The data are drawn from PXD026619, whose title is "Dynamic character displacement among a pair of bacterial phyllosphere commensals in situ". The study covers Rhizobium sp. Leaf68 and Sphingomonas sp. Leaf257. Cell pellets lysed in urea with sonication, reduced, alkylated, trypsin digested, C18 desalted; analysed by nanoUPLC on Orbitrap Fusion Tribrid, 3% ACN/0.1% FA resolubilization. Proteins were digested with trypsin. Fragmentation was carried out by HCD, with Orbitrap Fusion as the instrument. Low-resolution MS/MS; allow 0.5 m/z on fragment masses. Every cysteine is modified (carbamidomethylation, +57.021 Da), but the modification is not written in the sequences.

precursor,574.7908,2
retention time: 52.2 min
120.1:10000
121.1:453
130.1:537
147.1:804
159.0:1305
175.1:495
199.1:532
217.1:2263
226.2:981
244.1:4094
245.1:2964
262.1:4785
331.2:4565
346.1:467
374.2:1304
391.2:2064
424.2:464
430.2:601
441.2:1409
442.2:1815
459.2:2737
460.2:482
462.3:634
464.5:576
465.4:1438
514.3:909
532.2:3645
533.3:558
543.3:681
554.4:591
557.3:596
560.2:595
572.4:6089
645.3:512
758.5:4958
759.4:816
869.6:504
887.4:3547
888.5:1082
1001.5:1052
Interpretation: FNEWIQSPK
Estimated confidence: 99%
Could also be: -
Modifications: none
Precursor error: +0.7 ppm
Bond coverage: 7 of 8
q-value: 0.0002
Protein: Translation initiation factor IF-3 (infC, A0ABU5LLT8)
Residues: 16-24
Precursor neutral mass: 1147.567 Da
Interpreted peaks: 130.1 = y1-NH3+; 147.1 = y1+; 159.0 = immonium W; 226.2 = y2-H2O+; 244.1 = y2+ or b2-H2O+; 262.1 = b2+; 331.2 = y3+; 374.2 = b3-NH3+; 391.2 = b3+; 441.2 = y4-H2O+; 442.2 = y4-NH3+; 459.2 = y4+; 460.2 = y4+ M+1; 554.4 = y5-H2O+; 560.2 = b4-NH3+; 572.4 = y5+; 758.5 = y6+; 759.4 = y6+ M+1; 869.6 = y7-H2O+; 887.4 = y7+; 888.5 = y7+ M+1; 1001.5 = y8+